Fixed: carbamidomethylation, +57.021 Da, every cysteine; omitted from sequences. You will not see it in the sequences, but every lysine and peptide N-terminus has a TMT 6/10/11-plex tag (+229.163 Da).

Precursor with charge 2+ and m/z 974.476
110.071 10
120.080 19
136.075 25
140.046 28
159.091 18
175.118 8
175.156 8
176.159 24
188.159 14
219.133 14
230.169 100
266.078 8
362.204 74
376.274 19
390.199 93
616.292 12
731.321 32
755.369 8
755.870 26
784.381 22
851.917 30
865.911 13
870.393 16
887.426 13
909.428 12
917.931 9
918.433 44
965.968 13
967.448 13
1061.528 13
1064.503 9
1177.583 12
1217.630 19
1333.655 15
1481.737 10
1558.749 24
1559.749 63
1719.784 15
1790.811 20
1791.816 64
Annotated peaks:
y2 +SL: 219.133
y9: 1061.528
y10 +R: 1217.630
y13 +PED: 1558.749
b1 +C: 390.199
b3 +PE: 616.292
b4 +D: 731.321
b5 +R: 887.426
b10²⁺: 755.369
b5-NH3: 870.393
b6-NH3: 967.448
b7-NH3: 1064.503
b8-NH3: 1177.583
a1: 362.204
prec-NH3²⁺: 965.968
immonium Y: 136.075
immonium W: 159.091
tag ion: 230.169
Best hit: CPEDRPPLWEGYSL
Posterior probability: 0.90
Modified residues: only the fixed ones | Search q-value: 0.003 | Cleavage: one end was not made by the enzyme | Order not fixed by the main ion series: P2-E3, P6-E10, G11-Y12, S13-L14

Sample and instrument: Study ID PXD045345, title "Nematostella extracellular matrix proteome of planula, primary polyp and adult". Derived from Nematostella vectensis. Sample details: material: decellularized mesoglea (extracellular matrix). Enzymatic digestion was performed using trypsin. Note that the instrument was Q Exactive.